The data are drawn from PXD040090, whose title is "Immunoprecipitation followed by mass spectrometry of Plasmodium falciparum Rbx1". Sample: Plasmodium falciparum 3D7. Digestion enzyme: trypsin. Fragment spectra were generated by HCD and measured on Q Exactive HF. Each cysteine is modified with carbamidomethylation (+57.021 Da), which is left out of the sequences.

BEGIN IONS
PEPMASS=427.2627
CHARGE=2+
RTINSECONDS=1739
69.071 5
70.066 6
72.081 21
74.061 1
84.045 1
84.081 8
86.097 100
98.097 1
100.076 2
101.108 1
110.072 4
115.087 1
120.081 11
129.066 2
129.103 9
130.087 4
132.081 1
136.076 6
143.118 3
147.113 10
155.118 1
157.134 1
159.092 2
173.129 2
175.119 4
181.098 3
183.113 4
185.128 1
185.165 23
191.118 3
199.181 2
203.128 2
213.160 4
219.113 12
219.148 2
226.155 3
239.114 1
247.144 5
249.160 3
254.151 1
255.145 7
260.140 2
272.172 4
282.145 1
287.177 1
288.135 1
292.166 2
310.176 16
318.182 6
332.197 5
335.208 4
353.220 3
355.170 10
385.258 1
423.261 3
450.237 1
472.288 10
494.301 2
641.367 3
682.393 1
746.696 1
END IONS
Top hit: IVFAIYK, 0.99
Modified residues: none; Error: -0.1 ppm; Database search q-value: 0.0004; Protein: Rhoptry neck protein 3 (PF3D7_1252100, Q8I4R5); Position in protein: 293-299; Species: Plasmodium falciparum; Precursor neutral mass: 852.511 Da; Order taken from the database: I1-V2
Fragment ions:
- 147.113: y1+
- 310.176: y2+
- 423.261: y3+
- 494.301: y4+
- 641.367: y5+
- 213.160: b2+
- 129.103: y1-H2O+
- 130.087: y1-NH3+
- 292.166: y2-H2O+
- 185.165: a2+
- 157.134: int. AI-CO
- 185.128: int. AI
- 191.118: int. FA-CO
- 219.113: int. FA
- 219.148: int. VF-CO
- 247.144: int. VF
- 318.182: int. VFA
- 332.197: int. FAI
- 72.081: immonium V
- 84.081: immonium K-NH3
- 86.097: immonium L/I
- 101.108: immonium K
- 120.081: immonium F
- 136.076: immonium Y